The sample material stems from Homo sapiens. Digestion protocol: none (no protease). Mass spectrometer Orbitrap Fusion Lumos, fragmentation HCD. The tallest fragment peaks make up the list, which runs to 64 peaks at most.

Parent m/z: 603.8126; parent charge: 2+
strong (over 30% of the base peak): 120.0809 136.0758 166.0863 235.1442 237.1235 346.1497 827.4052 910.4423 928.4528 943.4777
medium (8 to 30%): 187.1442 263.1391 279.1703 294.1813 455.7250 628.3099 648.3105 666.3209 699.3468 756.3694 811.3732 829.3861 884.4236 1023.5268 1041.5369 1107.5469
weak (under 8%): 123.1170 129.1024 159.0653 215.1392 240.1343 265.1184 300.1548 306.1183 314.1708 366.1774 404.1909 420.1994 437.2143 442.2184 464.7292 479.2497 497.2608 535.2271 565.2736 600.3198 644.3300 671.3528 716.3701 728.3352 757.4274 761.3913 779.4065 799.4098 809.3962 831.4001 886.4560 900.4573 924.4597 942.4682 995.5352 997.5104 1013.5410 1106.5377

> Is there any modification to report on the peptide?
No, none to report.

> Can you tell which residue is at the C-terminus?
F (phenylalanine).

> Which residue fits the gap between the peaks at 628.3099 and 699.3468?
The interval measures 71.0369 and matches alanine (A), residue mass 71.0371.

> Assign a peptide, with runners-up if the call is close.
VYLDHAGATLF (99%)

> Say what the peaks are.
y_1 at 166.0863, y_2 at 279.1703, y_7 at 716.3701, y_8 at 831.4001, y_10 at 1107.5469, b_2 at 263.1391, b_5 at 628.3099, b_6 at 699.3468, b_7 at 756.3694, b_8 at 827.4052, b_9 at 928.4528, b_9++ at 464.7292, b_10 at 1041.5369, b_8-H2O at 809.3962, b_9-H2O at 910.4423, b_9-H2O++ at 455.7250, b_10-H2O at 1023.5268, a_2 at 235.1442, a_6 at 671.3528, a_8 at 799.4098, a_9 at 900.4573, a_10 at 1013.5410, TL-CO internal at 187.1442, TL internal at 215.1392, LDH internal at 366.1774, LDHA internal at 437.2143, F immonium at 120.0809, Y immonium at 136.0758

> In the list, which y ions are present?
y1, y2, y7, y8 and y10.